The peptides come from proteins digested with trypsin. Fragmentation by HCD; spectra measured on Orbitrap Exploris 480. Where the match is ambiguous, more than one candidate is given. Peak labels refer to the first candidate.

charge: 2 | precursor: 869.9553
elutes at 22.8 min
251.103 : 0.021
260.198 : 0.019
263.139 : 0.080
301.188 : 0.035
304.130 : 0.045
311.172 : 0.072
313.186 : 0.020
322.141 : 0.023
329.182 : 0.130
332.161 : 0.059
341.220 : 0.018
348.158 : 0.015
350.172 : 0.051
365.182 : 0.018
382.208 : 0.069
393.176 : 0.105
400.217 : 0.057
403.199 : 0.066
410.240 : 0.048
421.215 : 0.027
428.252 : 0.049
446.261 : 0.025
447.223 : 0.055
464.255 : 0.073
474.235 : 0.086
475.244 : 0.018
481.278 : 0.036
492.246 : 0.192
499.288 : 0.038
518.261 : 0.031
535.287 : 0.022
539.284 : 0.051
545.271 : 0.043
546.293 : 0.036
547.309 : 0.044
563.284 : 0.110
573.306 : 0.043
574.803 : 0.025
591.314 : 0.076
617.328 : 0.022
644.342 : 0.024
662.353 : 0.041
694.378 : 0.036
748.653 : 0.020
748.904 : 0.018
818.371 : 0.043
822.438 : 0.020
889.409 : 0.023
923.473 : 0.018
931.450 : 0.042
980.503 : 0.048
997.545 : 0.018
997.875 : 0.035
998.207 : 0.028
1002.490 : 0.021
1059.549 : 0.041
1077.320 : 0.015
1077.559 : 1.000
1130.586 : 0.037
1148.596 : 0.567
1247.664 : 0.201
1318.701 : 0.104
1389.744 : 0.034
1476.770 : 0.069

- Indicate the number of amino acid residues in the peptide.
  The peptide has 17 residues.

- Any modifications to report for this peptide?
  None to report.

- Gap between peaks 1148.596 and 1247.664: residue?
  A difference of 99.068 is observed; it matches valine (V), residue mass 99.068.

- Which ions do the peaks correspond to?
  m/z 1077.559: y10
m/z 1148.596: y11
m/z 1247.664: y12
m/z 492.246: b5
m/z 329.182: internal SAAV
m/z 393.176: internal YSAA
m/z 1318.701: y13
m/z 474.235: b5-H2O
m/z 263.139: b2
m/z 591.314: b6
m/z 1476.770: y15
m/z 403.199: b4-H2O
m/z 332.161: b3-H2O
m/z 350.172: b3
m/z 539.284: y10 2+
m/z 428.252: y4-H2O
m/z 980.503: y9
m/z 304.130: internal YSA-H2O
m/z 547.309: y5
m/z 573.306: b6-H2O
m/z 662.353: b7
m/z 1059.549: y10-H2O
m/z 1130.586: y11-H2O
m/z 694.378: y6
m/z 1389.744: y14
m/z 574.803: y11 2+
m/z 446.261: y4
m/z 644.342: b7-H2O
m/z 322.141: internal YSA
m/z 251.103: internal YS
m/z 822.438: y7
m/z 313.186: internal AAVA
m/z 260.198: y2

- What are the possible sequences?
  - VYSAAVAPGTQFTGELK (confident, 99%)

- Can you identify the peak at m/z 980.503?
  The peak at m/z 980.503 is y9: the last 9 residues (GTQFTGELK), charge 1+.

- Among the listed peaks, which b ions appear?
  b2, b3, b5, b6 and b7.

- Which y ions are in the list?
  y2, y4, y5, y6, y7, y9, y10, y11, y12, y13, y14 and y15.

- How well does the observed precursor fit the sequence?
  Calculated m/z 869.9542 implies an error of +1.3 ppm.